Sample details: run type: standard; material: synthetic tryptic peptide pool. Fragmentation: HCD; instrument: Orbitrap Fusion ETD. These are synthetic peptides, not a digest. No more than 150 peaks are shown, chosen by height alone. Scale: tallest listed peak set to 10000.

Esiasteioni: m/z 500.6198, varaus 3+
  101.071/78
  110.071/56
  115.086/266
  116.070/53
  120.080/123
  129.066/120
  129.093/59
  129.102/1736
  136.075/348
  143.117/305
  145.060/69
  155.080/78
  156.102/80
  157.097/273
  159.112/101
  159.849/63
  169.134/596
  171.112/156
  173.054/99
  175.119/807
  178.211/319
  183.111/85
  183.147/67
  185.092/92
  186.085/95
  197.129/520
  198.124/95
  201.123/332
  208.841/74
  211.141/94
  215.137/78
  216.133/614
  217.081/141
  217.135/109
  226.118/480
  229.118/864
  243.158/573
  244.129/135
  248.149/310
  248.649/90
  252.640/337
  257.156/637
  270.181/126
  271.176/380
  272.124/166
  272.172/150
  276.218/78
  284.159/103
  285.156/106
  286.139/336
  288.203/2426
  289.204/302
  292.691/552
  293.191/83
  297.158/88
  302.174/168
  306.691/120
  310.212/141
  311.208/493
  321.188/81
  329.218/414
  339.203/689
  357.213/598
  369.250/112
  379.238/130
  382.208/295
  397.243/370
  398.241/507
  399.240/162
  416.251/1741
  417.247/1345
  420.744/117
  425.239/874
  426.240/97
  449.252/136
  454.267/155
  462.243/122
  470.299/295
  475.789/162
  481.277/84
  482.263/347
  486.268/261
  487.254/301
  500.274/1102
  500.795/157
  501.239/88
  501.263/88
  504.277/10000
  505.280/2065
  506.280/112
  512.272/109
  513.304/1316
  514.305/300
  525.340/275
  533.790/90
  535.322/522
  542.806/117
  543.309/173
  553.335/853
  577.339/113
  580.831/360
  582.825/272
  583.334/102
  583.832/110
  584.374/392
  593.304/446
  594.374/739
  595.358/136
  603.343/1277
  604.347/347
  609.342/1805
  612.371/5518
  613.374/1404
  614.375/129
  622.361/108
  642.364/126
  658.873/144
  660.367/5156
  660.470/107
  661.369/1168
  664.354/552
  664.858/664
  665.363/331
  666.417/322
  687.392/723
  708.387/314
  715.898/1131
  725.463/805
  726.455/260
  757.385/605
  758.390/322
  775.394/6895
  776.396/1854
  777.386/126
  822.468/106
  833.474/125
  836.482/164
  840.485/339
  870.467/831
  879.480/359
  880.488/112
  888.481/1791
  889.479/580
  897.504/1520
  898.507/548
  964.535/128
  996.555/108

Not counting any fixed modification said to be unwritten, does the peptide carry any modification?
No, none to report.

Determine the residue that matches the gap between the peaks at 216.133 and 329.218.
Here the gap is 113.085, a match for leucine or isoleucine (L/I) with its residue mass of 113.084.

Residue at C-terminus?
That is arginine (R).

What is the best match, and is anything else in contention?
SKLSPVLDGVSELR
How sure: very high
Alternative assignments: n/a

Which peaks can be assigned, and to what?
GV-CO internal at 129.102; DG-CO internal at 145.060; GV internal at 157.097; PV-CO internal at 169.134; DG internal at 173.054; y1 at 175.119; LS-H2O internal at 183.111; SP internal at 185.092; PV internal at 197.129; b2-H2O at 198.124; LS internal at 201.123; b2 at 216.133; SE internal at 217.081; b2 isotope at 217.135; LD internal at 229.118; y4-NH3 2+ at 244.129; b5-H2O 2+ at 248.149; b5-H2O 2+ isotope at 248.649; y4 2+ at 252.640; b5 2+ at 257.156; y2-NH3 at 271.176; DGV internal at 272.124; SPV internal at 284.159; LDG internal at 286.139; y2 at 288.203; y2 isotope at 289.204; y5 2+ at 302.174; b6 2+ at 306.691; PVL internal at 310.212; b3-H2O at 311.208; b3 at 329.218; LSPV internal at 397.243; b4-H2O at 398.241; y3-H2O at 399.240; b4 at 416.251; y3 at 417.247; b8 2+ at 420.744; PVLD internal at 425.239; PVLD internal isotope at 426.240; b9 2+ at 449.252; PVLDG internal at 482.263; y4-H2O at 486.268; y4-NH3 at 487.254; y4 at 504.277; y4 isotope at 505.280; y4 2nd isotope at 506.280; b5 at 513.304; b5 isotope at 514.305; b11-NH3 2+ at 533.790; y10 2+ at 542.806; a6 at 584.374; y5 at 603.343; y5 isotope at 604.347; b6 at 612.371; b6 isotope at 613.374; b6 2nd isotope at 614.375; y6-H2O at 642.364; y6 at 660.367; y6 isotope at 661.369; b7 at 725.463; b7 isotope at 726.455; y7-H2O at 757.385; y7-H2O isotope at 758.390; y7 at 775.394; y7 isotope at 776.396; y7 2nd isotope at 777.386; b8-H2O at 822.468; b8 at 840.485; y8-H2O at 870.467; b9-H2O at 879.480; b9-H2O isotope at 880.488; y8 at 888.481; y8 isotope at 889.479; b9 at 897.504; b9 isotope at 898.507; b10 at 996.555
Likely also present: AGGVGPVQKFVTWR, charge 3, m/z 501.28; its peaks: b2 at 129.066; b3 at 186.085; b4 at 285.156; y3 at 462.243; y5 at 708.387; y6 at 836.482; y7 at 964.535